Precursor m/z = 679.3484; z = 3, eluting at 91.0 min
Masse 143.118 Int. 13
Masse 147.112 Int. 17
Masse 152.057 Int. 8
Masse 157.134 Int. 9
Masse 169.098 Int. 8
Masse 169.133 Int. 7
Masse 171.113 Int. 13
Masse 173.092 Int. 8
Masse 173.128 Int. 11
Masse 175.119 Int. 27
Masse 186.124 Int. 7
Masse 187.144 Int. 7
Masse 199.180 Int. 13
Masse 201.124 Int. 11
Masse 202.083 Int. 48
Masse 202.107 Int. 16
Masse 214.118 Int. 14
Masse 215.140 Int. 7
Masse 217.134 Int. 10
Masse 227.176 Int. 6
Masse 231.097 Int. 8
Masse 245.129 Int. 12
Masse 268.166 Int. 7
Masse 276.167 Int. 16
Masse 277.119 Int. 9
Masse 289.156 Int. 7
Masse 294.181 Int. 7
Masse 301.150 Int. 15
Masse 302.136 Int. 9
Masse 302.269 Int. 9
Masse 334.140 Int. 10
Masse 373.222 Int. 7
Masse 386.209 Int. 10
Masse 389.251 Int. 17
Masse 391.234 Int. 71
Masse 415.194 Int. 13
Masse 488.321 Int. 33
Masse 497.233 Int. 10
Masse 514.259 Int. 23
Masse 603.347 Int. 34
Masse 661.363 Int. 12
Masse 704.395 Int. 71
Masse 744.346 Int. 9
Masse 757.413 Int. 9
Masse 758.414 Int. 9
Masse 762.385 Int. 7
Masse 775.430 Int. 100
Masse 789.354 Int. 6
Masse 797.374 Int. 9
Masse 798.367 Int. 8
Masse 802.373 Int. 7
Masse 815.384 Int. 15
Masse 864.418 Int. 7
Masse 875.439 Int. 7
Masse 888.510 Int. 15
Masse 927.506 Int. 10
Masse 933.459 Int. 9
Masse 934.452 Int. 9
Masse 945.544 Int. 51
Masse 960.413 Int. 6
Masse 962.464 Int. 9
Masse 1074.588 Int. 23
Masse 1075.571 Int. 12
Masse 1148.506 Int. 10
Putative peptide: SNVNVTEAFEGLATDVITR - 0.99
Mods: none
Elemental formula: C87H142N24O32
Mass error: +0.6 ppm
Matched intensity: 69%
Backbone bonds with an ion: 16 of 18
Protein match: Rab8B, RAB family GTPase (Rab8B, D7FME1)
Position in protein: 105-123
Measured neutral mass: 2035.023 Da
Explained peaks: 143.118: internal GL-CO | 171.113: internal GL | 173.092: internal AT | 173.128: internal VT-CO | 175.119: y1 | 186.124: y3-H2O++ | 187.144: internal IT-CO | 201.124: internal VT | 202.083: b2 | 214.118: internal NV | 215.140: internal IT | 231.097: internal TE | 276.167: y2 | 277.119: internal FE | 301.150: b3 | 302.136: internal TEA | 334.140: internal FEG | 389.251: y3 | 415.194: b4 | 488.321: y4 | 497.233: b5-NH3 | 514.259: b5 | 603.347: y5 | 704.395: y6 | 744.346: b7 | 757.413: y7-H2O | 758.414: y7-NH3 | 775.430: y7 | 797.374: b8-H2O | 798.367: b8-NH3 | 815.384: b8 | 888.510: y8 | 945.544: y9 | 962.464: b9 | 1074.588: y10 | 1148.506: b11

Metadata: Sample source (organism): Ectocarpus siliculosus. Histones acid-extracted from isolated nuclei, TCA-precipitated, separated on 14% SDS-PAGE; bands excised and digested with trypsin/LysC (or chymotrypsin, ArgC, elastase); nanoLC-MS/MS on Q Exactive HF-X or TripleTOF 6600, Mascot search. The digest was prepared with trypsin. Instrument = Q Exactive HF-X; fragmentation = HCD.